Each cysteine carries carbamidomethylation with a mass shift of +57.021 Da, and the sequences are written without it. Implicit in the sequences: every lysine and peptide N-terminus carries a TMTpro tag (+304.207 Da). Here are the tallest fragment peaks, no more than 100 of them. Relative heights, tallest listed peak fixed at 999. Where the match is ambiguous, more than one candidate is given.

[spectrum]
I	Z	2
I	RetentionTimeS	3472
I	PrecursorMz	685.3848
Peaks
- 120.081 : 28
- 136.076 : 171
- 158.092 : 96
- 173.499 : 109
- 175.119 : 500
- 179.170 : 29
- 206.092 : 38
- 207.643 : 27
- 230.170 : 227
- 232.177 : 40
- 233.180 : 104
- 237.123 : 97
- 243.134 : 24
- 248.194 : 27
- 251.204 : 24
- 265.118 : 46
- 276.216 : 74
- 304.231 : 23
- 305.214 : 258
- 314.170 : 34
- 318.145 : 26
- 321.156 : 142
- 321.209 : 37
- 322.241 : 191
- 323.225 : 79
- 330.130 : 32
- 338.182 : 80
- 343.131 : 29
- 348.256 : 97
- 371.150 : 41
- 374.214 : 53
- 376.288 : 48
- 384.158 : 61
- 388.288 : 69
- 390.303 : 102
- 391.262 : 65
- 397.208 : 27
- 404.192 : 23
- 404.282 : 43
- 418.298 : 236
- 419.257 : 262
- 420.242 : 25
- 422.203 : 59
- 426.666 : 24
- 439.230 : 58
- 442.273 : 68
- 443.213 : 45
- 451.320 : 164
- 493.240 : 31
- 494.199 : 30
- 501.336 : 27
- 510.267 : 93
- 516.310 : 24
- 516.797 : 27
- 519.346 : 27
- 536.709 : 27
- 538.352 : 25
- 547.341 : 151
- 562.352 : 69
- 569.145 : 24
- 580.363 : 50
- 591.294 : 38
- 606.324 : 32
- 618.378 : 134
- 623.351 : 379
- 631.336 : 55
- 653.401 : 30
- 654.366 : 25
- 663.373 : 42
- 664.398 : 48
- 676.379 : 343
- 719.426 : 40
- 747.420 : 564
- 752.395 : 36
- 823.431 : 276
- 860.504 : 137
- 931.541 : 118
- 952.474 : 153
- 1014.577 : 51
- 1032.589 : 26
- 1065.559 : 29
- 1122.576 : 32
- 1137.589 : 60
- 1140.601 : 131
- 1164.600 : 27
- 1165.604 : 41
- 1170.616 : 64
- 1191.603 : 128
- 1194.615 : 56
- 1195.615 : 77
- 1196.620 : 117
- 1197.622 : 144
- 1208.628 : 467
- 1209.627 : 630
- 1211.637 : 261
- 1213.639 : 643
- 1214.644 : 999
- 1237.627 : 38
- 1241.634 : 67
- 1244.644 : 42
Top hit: LEAEIATYR
Confidence: firm
Modifications: only the fixed ones
Molecular formula: C55[13C]7H101N13[15N]2O19
Theoretical neutral mass: 1368.7574 Da
Precursor mass error: -1.7 ppm
Intensity explained: 39%
Source protein: Keratin, type I cytoskeletal 18 (Krt18, Q5BJY9)
Location: 366-374
Taxon: Rattus norvegicus
Observed mass: 1368.755 Da
Order not shown by the fragments: none
Matched peaks:
* 175.119 = y1+ +R
* 338.182 = y2+ +Y
* 439.230 = y3+ +T
* 510.267 = y4+ +A
* 623.351 = y5+ +I
* 752.395 = y6+ +E
* 823.431 = y7+ +A
* 952.474 = y8+ +E
* 418.298 = b1+ +L
* 547.341 = b2+ +E
* 618.378 = b3+ +A
* 747.420 = b4+ +E
* 860.504 = b5+ +I
* 931.541 = b6+ +A
* 1032.589 = b7+ +T
* 158.092 = y1-NH3+
* 321.156 = y2-NH3+
* 422.203 = y3-NH3+
* 493.240 = y4-NH3+
* 606.324 = y5-NH3+
* 1014.577 = b7-H2O+
* 390.303 = a1+
* 519.346 = a2+
* 719.426 = a4+
* 676.379 = precursor-H2O++
* 314.170 = int AEI
* 330.130 = int EAE
* 443.213 = int EAEI
* 136.076 = immonium Y
* 305.214 = tag ion

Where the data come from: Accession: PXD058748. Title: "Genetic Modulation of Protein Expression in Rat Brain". The sample was prepared from Rattus norvegicus. Sample conditions: material: whole brain. Proteins were cut into peptides with trypsin. Instrument and fragmentation method: Orbitrap Fusion, HCD.